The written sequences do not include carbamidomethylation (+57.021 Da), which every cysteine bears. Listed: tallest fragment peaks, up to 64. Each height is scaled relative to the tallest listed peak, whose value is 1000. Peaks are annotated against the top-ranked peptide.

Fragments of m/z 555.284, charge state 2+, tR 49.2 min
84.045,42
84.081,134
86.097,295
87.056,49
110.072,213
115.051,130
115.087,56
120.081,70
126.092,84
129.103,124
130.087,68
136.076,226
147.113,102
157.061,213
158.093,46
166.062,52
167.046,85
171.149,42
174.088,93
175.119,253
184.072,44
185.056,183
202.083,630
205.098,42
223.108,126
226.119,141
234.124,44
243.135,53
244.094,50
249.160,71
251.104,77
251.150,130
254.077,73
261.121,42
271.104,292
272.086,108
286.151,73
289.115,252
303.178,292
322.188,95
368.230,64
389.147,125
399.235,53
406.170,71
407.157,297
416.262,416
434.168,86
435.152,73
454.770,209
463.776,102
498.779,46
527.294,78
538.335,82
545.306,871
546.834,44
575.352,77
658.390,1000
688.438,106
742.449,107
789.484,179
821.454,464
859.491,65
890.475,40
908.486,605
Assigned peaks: [(175.119, "y1"), (303.178, "y3"), (416.262, "y4"), (545.306, "y5"), (658.390, "y6"), (821.454, "y7"), (908.486, "y8"), (202.083, "b2"), (289.115, "b3"), (158.093, "y1-NH3"), (286.151, "y3-NH3"), (399.235, "y4-NH3"), (527.294, "y5-H2O"), (890.475, "y8-H2O"), (184.072, "b2-H2O"), (185.056, "b2-NH3"), (271.104, "b3-H2O"), (272.086, "b3-NH3"), (434.168, "b4-H2O"), (435.152, "b4-NH3"), (174.088, "a2"), (261.121, "a3"), (223.108, "SY-CO internal"), (243.135, "IE internal"), (251.104, "SY internal"), (84.045, "imm. E-H2O"), (86.097, "imm. L/I"), (87.056, "imm. N"), (136.076, "imm. Y")]
Proposed sequence: SNSYIEIGAR (almost certain)
Elemental formula: C47H76N14O17
Calculated monoisotopic mass: 1108.5513 Da
Explained intensity: 66%
Source protein: Uncharacterized protein (PBR_1497, D8DTR3)
Residues: 2005-2014
Protein's organism: Segatella baroniae
Precursor neutral mass: 1108.553 Da

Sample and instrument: Biological source: Segatella baroniae B14. Recorded for this sample: strain: B14; material: cells; medium: M2-B. For digestion, trypsin was used. These are HCD spectra acquired on Q Exactive HF.